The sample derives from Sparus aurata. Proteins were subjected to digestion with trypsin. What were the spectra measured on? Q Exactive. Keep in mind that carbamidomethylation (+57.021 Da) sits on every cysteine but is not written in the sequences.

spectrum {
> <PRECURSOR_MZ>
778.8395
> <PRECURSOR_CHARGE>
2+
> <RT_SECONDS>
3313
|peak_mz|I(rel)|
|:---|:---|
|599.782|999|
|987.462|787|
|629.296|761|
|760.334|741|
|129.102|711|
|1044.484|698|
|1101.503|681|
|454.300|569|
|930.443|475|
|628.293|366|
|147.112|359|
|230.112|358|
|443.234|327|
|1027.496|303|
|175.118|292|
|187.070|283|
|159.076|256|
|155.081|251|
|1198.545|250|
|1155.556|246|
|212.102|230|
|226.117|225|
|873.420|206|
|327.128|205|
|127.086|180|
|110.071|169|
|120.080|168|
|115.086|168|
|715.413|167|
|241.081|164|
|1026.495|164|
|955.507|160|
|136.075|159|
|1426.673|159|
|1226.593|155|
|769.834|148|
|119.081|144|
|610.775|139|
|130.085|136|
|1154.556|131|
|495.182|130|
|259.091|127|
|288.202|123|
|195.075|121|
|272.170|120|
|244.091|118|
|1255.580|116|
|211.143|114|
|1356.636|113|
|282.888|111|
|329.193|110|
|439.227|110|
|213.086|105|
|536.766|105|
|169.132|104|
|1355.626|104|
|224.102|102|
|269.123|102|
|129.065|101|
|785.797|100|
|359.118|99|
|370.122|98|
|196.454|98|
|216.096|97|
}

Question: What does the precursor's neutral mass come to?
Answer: Computed: 1555.664 Da. Method: (m/z − 1.00728) × 2.

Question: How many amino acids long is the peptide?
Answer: 17 amino acid residues.

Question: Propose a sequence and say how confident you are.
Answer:
1) DADGPGGGGLMGENGPR (99%)

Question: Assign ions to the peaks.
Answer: {"y1": 175.118, "y2": 272.170, "y3": 329.193, "y4": 443.234, "y6": 629.296, "y7": 760.334, "y8": 873.420, "y9": 930.443, "y10": 987.462, "y11": 1044.484, "y12": 1101.503, "y13 2+": 599.782, "y14": 1255.580, "y14 2+": 628.293, "b2": 187.070, "b4": 359.118, "b6-H2O": 495.182, "a2": 159.076, "precursor-H2O 2+": 769.834, "internal-GP-CO": 127.086, "internal-GP": 155.081, "internal-GPG": 212.102, "internal-EN-CO": 216.096, "internal-EN": 244.091, "internal-NGP": 269.123, "internal-DGPG": 327.128, "internal-PGGGGL": 439.227}

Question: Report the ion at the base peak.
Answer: Peak m/z 599.782 -> y13 2+: the last 13 residues (PGGGGLMGENGPR), charge 2+.

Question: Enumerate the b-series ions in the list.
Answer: b2 and b4.